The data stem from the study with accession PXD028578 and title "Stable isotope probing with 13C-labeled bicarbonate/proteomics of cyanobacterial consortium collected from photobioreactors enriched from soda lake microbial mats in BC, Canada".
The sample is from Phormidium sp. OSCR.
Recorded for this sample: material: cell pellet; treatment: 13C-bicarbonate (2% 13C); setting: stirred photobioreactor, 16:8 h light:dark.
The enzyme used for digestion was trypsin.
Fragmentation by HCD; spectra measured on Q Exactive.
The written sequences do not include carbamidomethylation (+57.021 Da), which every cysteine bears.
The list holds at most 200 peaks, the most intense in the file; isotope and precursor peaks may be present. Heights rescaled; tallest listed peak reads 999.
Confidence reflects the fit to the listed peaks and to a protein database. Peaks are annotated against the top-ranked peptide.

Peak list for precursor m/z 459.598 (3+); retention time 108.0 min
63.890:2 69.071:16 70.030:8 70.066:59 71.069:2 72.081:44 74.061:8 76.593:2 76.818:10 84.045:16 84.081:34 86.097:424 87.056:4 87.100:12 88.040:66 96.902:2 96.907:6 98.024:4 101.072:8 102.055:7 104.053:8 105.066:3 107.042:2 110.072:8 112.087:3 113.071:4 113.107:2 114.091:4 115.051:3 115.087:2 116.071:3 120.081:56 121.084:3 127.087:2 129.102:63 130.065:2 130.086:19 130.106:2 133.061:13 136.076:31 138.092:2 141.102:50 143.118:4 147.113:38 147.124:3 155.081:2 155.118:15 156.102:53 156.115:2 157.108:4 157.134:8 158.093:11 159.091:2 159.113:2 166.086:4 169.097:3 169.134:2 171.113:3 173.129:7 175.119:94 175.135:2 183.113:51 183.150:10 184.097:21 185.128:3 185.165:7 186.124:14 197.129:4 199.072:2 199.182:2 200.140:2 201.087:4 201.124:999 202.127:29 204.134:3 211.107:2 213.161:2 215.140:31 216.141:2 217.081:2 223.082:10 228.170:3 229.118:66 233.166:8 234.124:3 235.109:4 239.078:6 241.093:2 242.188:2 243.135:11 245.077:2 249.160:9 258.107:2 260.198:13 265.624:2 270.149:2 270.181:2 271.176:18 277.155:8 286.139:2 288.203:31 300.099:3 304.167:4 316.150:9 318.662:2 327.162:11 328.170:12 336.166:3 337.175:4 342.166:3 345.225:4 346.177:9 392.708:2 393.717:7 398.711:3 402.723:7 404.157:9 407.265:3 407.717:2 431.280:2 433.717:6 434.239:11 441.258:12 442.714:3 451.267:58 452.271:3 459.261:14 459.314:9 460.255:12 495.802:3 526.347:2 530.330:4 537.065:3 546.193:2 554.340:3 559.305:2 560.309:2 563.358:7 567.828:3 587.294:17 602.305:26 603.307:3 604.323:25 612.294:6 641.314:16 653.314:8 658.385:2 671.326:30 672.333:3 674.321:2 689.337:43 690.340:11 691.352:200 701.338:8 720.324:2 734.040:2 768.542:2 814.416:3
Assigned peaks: 147.113 -> y1, 74.061 -> y1++, 260.198 -> y2, 407.265 -> y3, 204.134 -> y3++, 563.358 -> y5, 495.802 -> y9++, 567.828 -> y11++, 243.135 -> b2, 701.338 -> b7, 814.416 -> b8, 407.717 -> b8++, 559.305 -> b11++, 129.102 -> y1-H2O, 130.086 -> y1-NH3, 242.188 -> y2-H2O, 342.166 -> b7-H2O++, 398.711 -> b8-H2O++, 215.140 -> a2, 270.181 -> int LGV, 304.167 -> int GVF, 72.081 -> imm V, 84.045 -> imm E-H2O, 84.081 -> imm K-NH3, 86.097 -> imm L/I, 102.055 -> imm E, 120.081 -> imm F, 87.100 -> imm L/I isotope, 121.084 -> imm F isotope, 130.106 -> y1-H2O isotope, 216.141 -> a2 isotope
Peptide: LESGKGELGVFIK (prob. 0.90)
Modifications: none | Molecular formula: C63H105N15O19 | Calculated mass: 1375.7711 Da | Bond coverage: 7 of 12 | Neutral mass: 1375.772 Da | Residues whose order the peaks leave open: L1-E2, S3-G4, K5-E7, G9-V10